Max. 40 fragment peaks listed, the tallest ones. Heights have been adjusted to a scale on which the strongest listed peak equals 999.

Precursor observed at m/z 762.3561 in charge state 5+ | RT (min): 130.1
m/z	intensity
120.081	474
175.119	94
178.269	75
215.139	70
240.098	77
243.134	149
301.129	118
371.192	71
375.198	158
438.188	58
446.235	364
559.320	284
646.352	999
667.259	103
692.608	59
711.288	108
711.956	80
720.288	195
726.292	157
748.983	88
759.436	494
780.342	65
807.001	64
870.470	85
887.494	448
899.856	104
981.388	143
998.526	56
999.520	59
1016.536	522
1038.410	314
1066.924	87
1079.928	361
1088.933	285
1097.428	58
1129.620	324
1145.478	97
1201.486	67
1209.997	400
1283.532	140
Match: YHHNDISN(+0.98)DSQSHFDYNTLEFIIEQLSIAAER - 85%; YHHNDISNDSQ(+0.98)SHFDYNTLEFIIEQLSIAAER - 5%
The fragments leave the site open.
Modifications: deamidation on N8 | Molecular formula: C167H243N45O58 | Error: -0.2 ppm | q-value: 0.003 | Order taken from the database: Y1-H2, N4-D5, S7-D9, S10-D15, A30-E31
Ion assignments (best match): 120.081 (imm. F); 175.119 (y1); 215.139 (internal TL); 243.134 (internal LE); 301.129 (b2); 371.192 (internal IEQ); 375.198 (y3); 438.188 (b3); 446.235 (y4); 559.320 (y5); 646.352 (y6); 667.259 (b5); 692.608 (b17^3+); 726.292 (b18^3+); 759.436 (y7); 780.342 (b6); 807.001 (b20^3+); 870.470 (y8-17); 887.494 (y8); 899.856 (b15^2+); 981.388 (b16^2+); 998.526 (y9-18); 999.520 (y9-17); 1016.536 (y9); 1038.410 (b17^2+); 1079.928 (b18-18^2+); 1088.933 (b18^2+); 1097.428 (b9); 1129.620 (y10); 1145.478 (b19^2+); 1201.486 (b20-17^2+); 1209.997 (b20^2+); 1283.532 (b21^2+)

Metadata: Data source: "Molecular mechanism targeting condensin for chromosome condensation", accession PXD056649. The biological material was derived from Saccharomyces cerevisiae. Crosslinking mass spectrometry of recombinant budding yeast proteins to map how the shugoshin Sgo1 binds the condensin subunit Ycg1. Full-length Sgo1 with the condensin holo-complex, and an Sgo1 fragment (350-590) with a Ycg1-Brn1 subcomplex, were crosslinked with BS3 or EDC and the crosslinked bands were digested and analysed. Sample conditions: material: recombinant Sgo1 (350-590) with Ycg1 (6-932, delta 499-555)-Brn1 (384-529); treatment: BS3 crosslinking; extract: gel band, trypsin digest. Digest: trypsin. Acquisition instrument: Orbitrap Fusion Lumos.